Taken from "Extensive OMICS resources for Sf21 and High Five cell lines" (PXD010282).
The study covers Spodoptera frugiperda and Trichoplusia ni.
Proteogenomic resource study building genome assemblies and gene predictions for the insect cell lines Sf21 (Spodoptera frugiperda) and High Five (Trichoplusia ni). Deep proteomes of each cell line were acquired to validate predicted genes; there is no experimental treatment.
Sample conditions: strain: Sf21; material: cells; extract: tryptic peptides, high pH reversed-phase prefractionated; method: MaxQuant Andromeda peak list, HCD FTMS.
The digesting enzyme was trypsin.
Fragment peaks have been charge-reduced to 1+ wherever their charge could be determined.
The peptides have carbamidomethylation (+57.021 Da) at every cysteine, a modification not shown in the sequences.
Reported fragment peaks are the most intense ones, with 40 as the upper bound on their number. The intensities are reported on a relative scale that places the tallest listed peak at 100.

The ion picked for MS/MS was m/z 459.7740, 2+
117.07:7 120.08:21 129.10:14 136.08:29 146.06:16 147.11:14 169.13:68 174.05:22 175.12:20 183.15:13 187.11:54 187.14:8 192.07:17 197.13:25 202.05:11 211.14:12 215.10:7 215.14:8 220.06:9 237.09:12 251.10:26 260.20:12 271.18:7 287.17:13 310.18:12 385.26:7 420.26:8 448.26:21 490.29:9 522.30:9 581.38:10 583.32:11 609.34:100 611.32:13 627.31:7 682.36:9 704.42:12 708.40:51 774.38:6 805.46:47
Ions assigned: 175.12: y1, 522.30: y4, 609.34: y5, 708.40: y6, 805.46: y7, 211.14: b2, 271.18: y2-NH3, 183.15: a2, 136.08: Y immonium
Peptide: IPVSAYIR (near certain)
Elemental formula: C43H71N11O11 | Intensity explained: 37% | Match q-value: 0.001 | Order not fixed by the main ion series: A5-I7